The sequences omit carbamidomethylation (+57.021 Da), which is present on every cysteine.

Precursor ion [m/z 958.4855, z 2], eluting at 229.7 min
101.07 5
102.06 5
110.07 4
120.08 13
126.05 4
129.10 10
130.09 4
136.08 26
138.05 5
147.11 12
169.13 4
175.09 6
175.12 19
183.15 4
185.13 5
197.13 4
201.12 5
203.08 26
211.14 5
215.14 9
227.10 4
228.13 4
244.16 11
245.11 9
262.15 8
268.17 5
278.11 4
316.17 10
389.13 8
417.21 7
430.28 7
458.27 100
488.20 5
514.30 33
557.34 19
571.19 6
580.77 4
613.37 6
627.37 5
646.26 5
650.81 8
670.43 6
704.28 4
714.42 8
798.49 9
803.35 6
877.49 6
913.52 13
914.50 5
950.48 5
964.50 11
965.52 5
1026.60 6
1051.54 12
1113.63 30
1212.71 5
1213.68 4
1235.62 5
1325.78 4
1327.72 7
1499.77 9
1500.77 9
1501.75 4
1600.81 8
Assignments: y1 (175.12), y2 (262.15), y4 (458.27), y5 (557.34), y6 (670.43), y7 (798.49), y8 (913.52), y9 (1026.60), y10 (1113.63), y11 (1212.71), y12 (1327.72), y14 (1499.77), y15 (1600.81), b2 (203.08), b3 (316.17), b4 (417.21), b7 (704.28), b8 (803.35), a2 (175.09), internal VP-CO (169.13), internal AI (185.13), internal VP (197.13), internal SL (201.12), internal IT (215.14), internal TGDD (389.13), immonium Q (101.07), y14 M+1 (1500.77)
Match: MAITGDDVSLDQIVPVSR, good
Modifications: none
Elemental formula: C81H138N22O29S
Monoisotopic mass: 1914.9721 Da
Mass error: -8.2 ppm
Bond coverage: 14 of 17
Neutral mass: 1914.956 Da
Order not fixed by the main ion series: M1-A2, G5-D6, P15-V16

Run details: Organism(s): Homo sapiens. The sample: material: cell line; strain: TYKNUCP. Proteins were proteolysed with trypsin. Precursors were fragmented using HCD.